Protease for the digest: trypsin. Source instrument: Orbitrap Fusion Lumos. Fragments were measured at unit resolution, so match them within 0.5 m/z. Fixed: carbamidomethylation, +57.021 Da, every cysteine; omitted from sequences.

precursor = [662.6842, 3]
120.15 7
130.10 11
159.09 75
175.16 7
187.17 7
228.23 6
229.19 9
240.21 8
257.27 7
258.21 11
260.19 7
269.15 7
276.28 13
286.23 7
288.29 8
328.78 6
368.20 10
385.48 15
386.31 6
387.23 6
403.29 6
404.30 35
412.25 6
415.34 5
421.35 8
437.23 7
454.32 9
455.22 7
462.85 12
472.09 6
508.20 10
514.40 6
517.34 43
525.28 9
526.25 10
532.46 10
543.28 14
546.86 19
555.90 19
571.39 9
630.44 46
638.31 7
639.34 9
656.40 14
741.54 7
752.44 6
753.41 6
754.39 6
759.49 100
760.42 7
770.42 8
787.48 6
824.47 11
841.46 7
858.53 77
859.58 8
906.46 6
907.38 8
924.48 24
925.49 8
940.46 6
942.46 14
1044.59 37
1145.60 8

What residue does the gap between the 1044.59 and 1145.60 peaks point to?
Peak-to-peak difference 101.01; matches threonine (T), residue mass 101.05.

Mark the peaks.
759.49	y6
858.53	y7
159.09	imm(W)
630.44	y5
517.34	y4
1044.59	y8
404.30	y3
924.48	b9-H2O
555.90	b10-H2O++
543.28	b5
656.40	b6
942.46	b9
276.28	y2
462.85	b9-H2O++
824.47	b8-NH3
258.21	y2-H2O
526.25	b5-NH3
368.20	b3-NH3
454.32	b4-H2O
525.28	b5-H2O
229.19	a2
639.34	b6-NH3
421.35	b8++
925.49	b9-H2O isotope
240.21	b2-NH3
770.42	b7
859.58	y7 isotope
1145.60	y9
741.54	y6-H2O
175.16	y1
841.46	b8
257.27	b2
638.31	b6-H2O
760.42	y6 isotope
387.23	y3-NH3
412.25	b8-H2O++
752.44	b7-H2O
906.46	b16++

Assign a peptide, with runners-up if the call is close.
QQQSALNATWVELLQTR
P(correct): 99%
Also possible: none found

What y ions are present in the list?
y1, y2, y3, y4, y5, y6, y7, y8 and y9.

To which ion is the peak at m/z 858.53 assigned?
m/z 858.53 is labelled y7, which refers to the last 7 residues (VELLQTR), charge 1+.

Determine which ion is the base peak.
Ion: y6. m/z: 759.49. Corresponds to the last 6 residues (ELLQTR), charge 1+.